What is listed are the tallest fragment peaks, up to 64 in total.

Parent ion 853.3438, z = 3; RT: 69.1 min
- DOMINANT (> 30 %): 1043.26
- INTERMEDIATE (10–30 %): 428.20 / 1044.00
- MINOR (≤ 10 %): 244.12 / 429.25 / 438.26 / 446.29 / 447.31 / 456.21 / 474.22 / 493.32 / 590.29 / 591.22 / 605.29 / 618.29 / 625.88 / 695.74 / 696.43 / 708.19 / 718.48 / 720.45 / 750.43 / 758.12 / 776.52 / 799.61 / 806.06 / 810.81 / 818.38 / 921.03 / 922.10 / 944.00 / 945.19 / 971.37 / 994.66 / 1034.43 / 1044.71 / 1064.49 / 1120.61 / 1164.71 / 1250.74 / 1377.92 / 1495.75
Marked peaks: 1043.26 [y17²⁺]; 921.03 [y15²⁺]; 695.74 [y17³⁺]; 474.22 [b4]; 446.29 [a4]; 1164.71 [y19²⁺]; 590.29 [y5]; 994.66 [y16²⁺]; 758.12 [y18³⁺]; 750.43 [y6]; 1250.74 [y10]
Plausible peptides:
1. ETGWPFC[+57.0215]ADEDWGEKC[+57.0215]PSGC[+57.0215]R[+14.0157] - speculative
Measured neutral mass: 2557.010 Da

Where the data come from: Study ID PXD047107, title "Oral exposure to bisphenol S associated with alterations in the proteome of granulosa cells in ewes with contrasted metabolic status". Biological source: Ovis aries. Sample details: strain: Ile-de-France; material: granulosa cells from preovulatory follicles; fraction: gel band 1. The digestion used trypsin. Spectra were acquired on LTQ Orbitrap Velos. Low-resolution MS/MS; allow 0.5 m/z on fragment masses.